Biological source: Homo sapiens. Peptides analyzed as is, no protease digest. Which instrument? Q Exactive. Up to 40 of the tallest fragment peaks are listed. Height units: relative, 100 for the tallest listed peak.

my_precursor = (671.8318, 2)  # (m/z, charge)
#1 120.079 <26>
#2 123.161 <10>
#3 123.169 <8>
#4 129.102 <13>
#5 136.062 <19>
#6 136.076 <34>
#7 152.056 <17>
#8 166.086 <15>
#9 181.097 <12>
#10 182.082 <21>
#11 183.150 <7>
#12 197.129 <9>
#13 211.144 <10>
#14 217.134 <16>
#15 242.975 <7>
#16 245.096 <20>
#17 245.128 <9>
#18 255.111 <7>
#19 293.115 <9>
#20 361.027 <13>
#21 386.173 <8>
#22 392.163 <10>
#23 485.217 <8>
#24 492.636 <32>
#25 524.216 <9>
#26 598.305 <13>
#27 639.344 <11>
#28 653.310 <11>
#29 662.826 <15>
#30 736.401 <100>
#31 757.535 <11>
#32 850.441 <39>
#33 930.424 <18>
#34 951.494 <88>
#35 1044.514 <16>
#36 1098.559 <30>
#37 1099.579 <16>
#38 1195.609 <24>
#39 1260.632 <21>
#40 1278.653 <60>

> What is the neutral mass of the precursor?
The neutral mass is 1341.649 Da, from (m/z − 1.00728) × 2.

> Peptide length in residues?
11 amino acid residues.

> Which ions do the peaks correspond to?
182.082 [y1], 639.344 [y5], 736.401 [y6], 850.441 [y7], 951.494 [y8], 1098.559 [y9], 1195.609 [y10], 598.305 [y10(2+)], 245.096 [b2], 392.163 [b3], 181.097 [b2-64], 662.826 [prec-18(2+)], 183.150 [internal PL-28], 211.144 [internal PL], 217.134 [internal PF-28], 245.128 [internal PF], 120.079 [imm F], 136.076 [imm Y]

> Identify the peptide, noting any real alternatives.
M[Oxidation]PFTNPLTRSY - almost certain, 99%

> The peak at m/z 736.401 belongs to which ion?
The peak at m/z 736.401 is the ion y6, which here means the last 6 residues (PLTRSY), charge 1+.

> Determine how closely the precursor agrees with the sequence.
The computed m/z is 671.8266; the error is therefore +7.7 ppm.

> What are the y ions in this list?
y1, y5, y6, y7, y8, y9 and y10.

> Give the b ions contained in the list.
b2 and b3.